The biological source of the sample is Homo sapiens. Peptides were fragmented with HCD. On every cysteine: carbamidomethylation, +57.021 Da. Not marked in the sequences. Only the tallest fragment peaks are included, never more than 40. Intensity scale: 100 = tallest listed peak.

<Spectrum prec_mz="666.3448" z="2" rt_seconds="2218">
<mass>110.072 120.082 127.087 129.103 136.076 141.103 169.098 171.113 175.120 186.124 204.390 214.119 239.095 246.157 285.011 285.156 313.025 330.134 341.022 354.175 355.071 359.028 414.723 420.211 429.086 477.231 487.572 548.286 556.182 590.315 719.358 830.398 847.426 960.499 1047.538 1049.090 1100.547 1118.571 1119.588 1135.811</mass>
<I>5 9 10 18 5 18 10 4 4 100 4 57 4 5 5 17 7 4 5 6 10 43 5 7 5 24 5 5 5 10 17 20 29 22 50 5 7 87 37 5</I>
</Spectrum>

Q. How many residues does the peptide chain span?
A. Residues: 13.

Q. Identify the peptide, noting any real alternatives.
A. NVASLQELGGSEK (confidence 99%)

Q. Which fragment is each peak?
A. 420.211 is y4, 477.231 is y5 +G, 590.315 is y6 +L, 719.358 is y7 +E, 847.426 is y8 +Q, 960.499 is y9 +L, 1047.538 is y10 +S, 1118.571 is y11 +A, 214.119 is b2 +NV, 285.156 is b3 +A, 129.103 is y1-H2O, 830.398 is y8-NH3, 354.175 is b4-H2O, 186.124 is a2, 171.113 is internal VA

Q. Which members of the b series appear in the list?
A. b2 and b3.